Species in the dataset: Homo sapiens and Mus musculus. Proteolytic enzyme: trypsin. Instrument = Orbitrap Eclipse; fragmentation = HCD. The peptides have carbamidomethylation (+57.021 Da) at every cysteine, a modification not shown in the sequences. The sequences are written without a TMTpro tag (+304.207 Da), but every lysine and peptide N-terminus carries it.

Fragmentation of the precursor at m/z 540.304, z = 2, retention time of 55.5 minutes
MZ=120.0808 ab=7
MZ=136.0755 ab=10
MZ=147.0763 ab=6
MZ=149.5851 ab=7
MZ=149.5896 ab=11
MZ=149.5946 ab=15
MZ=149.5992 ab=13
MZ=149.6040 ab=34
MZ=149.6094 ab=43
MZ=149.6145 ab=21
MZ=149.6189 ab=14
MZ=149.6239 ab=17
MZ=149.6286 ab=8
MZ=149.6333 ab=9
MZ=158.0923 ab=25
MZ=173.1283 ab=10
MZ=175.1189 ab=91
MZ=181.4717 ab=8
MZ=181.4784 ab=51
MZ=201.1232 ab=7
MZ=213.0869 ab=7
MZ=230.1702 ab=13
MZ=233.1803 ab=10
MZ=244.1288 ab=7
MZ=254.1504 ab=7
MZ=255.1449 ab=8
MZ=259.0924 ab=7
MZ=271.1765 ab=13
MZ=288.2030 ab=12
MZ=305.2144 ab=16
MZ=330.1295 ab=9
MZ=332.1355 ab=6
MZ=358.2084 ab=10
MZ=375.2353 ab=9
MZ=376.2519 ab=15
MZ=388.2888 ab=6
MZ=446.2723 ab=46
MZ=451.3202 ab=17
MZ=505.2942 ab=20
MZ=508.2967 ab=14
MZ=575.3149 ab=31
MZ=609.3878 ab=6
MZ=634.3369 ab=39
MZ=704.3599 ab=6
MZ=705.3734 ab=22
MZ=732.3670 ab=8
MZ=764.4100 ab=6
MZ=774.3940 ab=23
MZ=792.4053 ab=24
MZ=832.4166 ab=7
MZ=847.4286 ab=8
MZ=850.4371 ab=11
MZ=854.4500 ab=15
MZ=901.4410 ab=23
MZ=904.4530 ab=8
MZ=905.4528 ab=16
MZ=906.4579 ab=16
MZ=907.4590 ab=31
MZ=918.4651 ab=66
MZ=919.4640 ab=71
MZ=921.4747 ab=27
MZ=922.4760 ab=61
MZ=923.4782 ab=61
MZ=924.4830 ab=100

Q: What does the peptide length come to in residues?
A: Residue count: 7.

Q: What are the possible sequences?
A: AEEASLR (99%)

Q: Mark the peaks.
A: y1-NH3 158.0923, y1 175.1189, y2-NH3 271.1765, y2 288.2030, whole tag 305.2144, internal-EEA 330.1295, y3-NH3 358.2084, y3 375.2353, b1 376.2519, y4 446.2723, b2 505.2942, y5 575.3149, b3 634.3369, y6 704.3599, b4 705.3734, a5 764.4100, b5-H2O 774.3940, b5 792.4053

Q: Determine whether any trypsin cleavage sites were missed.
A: No.

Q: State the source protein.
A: Probable G-protein coupled receptor 162 (GPR162, Q16538, Homo sapiens), residues 8 to 14 (other genes whose proteins hold it: 2).

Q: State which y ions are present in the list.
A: y1, y2, y3, y4, y5 and y6.

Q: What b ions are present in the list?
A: b1, b2, b3, b4 and b5.